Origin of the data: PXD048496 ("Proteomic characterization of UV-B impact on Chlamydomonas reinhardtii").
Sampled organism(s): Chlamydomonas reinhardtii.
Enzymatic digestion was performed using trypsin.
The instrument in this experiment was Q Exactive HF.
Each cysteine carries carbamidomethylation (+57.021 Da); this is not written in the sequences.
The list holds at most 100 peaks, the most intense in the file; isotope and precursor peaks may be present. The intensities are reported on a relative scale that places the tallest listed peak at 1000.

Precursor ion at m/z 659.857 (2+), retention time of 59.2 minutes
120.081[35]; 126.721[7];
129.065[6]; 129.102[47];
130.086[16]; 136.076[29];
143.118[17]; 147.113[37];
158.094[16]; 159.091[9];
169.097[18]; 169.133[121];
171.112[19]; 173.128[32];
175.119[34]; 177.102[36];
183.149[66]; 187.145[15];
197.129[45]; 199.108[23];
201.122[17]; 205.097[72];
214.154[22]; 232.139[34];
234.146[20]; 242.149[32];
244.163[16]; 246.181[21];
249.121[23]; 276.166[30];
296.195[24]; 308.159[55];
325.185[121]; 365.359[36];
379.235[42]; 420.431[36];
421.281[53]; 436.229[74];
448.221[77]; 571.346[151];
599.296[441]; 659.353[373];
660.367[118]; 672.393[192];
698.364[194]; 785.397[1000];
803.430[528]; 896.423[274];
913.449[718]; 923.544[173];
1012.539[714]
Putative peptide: GFTPIMTPDLVK
Confidence: very high
Also possible: n/a
Modifications: none
Share of listed intensity explained: 18%
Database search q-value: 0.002
Neutral mass: 1317.699 Da
Matched peaks:
120.08 immonium F
129.10 y1-H2O
130.09 y1-NH3
147.11 y1
177.10 a2
205.10 b2
246.18 y2
571.35 y5
672.39 y6
803.43 y7